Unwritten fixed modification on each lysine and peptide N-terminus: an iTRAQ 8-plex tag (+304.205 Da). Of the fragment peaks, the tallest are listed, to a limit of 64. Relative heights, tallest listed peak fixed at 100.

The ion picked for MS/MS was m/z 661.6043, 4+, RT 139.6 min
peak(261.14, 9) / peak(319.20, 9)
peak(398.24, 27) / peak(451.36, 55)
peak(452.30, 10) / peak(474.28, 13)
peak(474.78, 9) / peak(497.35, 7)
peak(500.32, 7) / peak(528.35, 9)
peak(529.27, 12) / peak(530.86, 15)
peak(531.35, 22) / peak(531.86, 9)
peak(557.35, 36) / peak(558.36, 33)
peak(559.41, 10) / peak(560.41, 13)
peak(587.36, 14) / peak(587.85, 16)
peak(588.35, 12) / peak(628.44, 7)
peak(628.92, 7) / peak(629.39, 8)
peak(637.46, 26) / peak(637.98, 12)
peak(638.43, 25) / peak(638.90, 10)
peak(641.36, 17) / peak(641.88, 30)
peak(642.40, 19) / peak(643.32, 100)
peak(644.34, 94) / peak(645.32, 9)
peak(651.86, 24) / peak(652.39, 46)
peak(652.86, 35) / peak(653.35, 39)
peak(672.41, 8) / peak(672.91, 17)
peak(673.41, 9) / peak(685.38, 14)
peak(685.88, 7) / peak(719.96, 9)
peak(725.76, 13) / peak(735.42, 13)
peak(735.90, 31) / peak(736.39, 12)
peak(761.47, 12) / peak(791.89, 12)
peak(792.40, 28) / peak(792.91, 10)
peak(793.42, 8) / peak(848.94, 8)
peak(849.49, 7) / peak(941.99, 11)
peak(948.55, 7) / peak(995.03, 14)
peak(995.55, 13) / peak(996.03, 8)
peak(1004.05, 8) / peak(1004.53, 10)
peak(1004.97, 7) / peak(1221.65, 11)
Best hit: INTQWLLTSGTTEAN(+0.98)AWK
ID confidence: 60%
Other possibilities: IN(+0.98)TQWLLTSGTTEANAWK (confidence 5%); INTQ(+0.98)WLLTSGTTEANAWK (confidence 5%)
The doubt is over which residue is modified.
Annotation under the best match:
peak(261.14, 9) (?) / peak(319.20, 9) (y2++)
peak(398.24, 27) (?) / peak(451.36, 55) (y1)
peak(452.30, 10) (y1 isotope) / peak(474.28, 13) (?)
peak(474.78, 9) (?) / peak(497.35, 7) (?)
peak(500.32, 7) (?) / peak(528.35, 9) (?)
peak(529.27, 12) (?) / peak(530.86, 15) (?)
peak(531.35, 22) (?) / peak(531.86, 9) (?)
peak(557.35, 36) (?) / peak(558.36, 33) (?)
peak(559.41, 10) (?) / peak(560.41, 13) (?)
peak(587.36, 14) (?) / peak(587.85, 16) (?)
peak(588.35, 12) (?) / peak(628.44, 7) (?)
peak(628.92, 7) (?) / peak(629.39, 8) (?)
peak(637.46, 26) (y2) / peak(637.98, 12) (?)
peak(638.43, 25) (?) / peak(638.90, 10) (?)
peak(641.36, 17) (?) / peak(641.88, 30) (y9++)
peak(642.40, 19) (?) / peak(643.32, 100) (?)
peak(644.34, 94) (?) / peak(645.32, 9) (?)
peak(651.86, 24) (?) / peak(652.39, 46) (?)
peak(652.86, 35) (?) / peak(653.35, 39) (?)
peak(672.41, 8) (b9-H2O++) / peak(672.91, 17) (?)
peak(673.41, 9) (?) / peak(685.38, 14) (y10++)
peak(685.88, 7) (?) / peak(719.96, 9) (?)
peak(725.76, 13) (?) / peak(735.42, 13) (?)
peak(735.90, 31) (y11++) / peak(736.39, 12) (?)
peak(761.47, 12) (b4) / peak(791.89, 12) (?)
peak(792.40, 28) (y12++) / peak(792.91, 10) (?)
peak(793.42, 8) (?) / peak(848.94, 8) (y13++)
peak(849.49, 7) (?) / peak(941.99, 11) (y14++)
peak(948.55, 7) (?) / peak(995.03, 14) (b16-H2O++)
peak(995.55, 13) (?) / peak(996.03, 8) (?)
peak(1004.05, 8) (b16++) / peak(1004.53, 10) (?)
peak(1004.97, 7) (?) / peak(1221.65, 11) (?)

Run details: Species: Homo sapiens. Conditions of this sample: material: brain frontal lobe extract; clinical group: non-dementia postmortem; extract: streptavidin affinity capture eluate with biotinylated somatostatin peptide baits; mixed baits: SST28, SST14, SST14Δ7–10 control. Protein digestion was performed with trypsin. Setup: Orbitrap Fusion ETD, CID. The fragment scans are low resolution (about ±0.5 m/z).